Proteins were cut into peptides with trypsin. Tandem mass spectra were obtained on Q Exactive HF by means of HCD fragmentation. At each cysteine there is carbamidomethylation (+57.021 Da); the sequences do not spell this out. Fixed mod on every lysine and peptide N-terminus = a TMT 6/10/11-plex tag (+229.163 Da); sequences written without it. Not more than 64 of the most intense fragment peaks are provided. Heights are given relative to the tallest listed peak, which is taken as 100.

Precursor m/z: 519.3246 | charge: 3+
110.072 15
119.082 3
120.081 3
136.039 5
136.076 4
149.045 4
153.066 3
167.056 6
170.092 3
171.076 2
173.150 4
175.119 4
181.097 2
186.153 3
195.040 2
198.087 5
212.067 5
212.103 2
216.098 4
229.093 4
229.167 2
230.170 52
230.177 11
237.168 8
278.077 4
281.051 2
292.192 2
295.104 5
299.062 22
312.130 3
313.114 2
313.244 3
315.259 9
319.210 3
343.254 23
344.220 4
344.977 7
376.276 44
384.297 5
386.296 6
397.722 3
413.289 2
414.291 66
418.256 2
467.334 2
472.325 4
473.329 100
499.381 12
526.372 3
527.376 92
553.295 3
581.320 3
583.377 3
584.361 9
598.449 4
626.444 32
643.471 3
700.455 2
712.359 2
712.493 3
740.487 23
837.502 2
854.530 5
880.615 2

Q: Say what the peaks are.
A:
473.329 y2
527.376 b3
414.291 b2
230.170 whole tag
376.276 y1
626.444 b4
343.254 b1
740.487 b5
499.381 a3
315.259 a1
584.361 y3-NH3
237.168 y2(2+)
386.296 a2
854.530 b6
198.087 int NT-H2O
229.093 int NN
598.449 a4
216.098 int NT
583.377 y3-H2O
712.493 a5
837.502 b6-NH3

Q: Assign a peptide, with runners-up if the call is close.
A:
* LALVNNTQPK, almost certain

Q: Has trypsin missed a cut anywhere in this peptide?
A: There are none.